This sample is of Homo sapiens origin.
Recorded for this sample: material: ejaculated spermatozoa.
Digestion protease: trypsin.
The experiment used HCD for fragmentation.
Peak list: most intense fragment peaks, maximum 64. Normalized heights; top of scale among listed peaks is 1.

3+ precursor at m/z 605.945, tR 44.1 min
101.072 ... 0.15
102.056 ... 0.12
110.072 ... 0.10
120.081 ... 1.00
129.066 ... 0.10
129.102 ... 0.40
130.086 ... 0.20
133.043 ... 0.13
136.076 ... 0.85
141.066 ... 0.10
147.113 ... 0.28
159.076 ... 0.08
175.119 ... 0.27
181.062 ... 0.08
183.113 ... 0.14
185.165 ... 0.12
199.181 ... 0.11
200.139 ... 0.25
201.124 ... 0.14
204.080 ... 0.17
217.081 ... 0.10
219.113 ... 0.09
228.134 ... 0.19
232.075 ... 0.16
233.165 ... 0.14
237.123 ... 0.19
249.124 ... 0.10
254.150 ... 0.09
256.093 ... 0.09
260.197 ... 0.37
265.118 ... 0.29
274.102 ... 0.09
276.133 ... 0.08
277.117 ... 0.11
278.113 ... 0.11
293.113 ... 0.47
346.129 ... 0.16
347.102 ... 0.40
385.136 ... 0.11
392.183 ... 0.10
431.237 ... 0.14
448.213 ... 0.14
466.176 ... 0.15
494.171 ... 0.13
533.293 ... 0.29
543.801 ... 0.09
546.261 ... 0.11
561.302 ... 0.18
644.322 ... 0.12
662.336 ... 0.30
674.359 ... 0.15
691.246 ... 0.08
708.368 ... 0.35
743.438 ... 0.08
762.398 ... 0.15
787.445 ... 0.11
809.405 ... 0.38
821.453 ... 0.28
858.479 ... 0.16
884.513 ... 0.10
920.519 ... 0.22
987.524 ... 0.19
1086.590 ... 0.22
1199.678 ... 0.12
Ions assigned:
147.11: y1
260.20: y2
533.29: y5
662.34: y6
809.41: y7
232.08: b2
347.10: b3
494.17: b4
129.10: y1-18
130.09: y1-17
644.32: y6-18
691.25: b6-18
133.04: a1
204.08: a2
466.18: a4
256.09: int(GTD-18)
274.10: int(GTD)
101.07: Q immonium
102.06: E immonium
120.08: F immonium
ID: C(cam)ADFQSANLFEGTDLK (secure)
Molecular formula: C78H118N20O28S | Monoisotopic mass: 1814.8145 Da | Explained intensity: 40% | Cleavages seen: 8 of 15 | Protein's organism: Homo sapiens | Residues whose order the peaks leave open: C1-A2, Q5-L9, G12-D14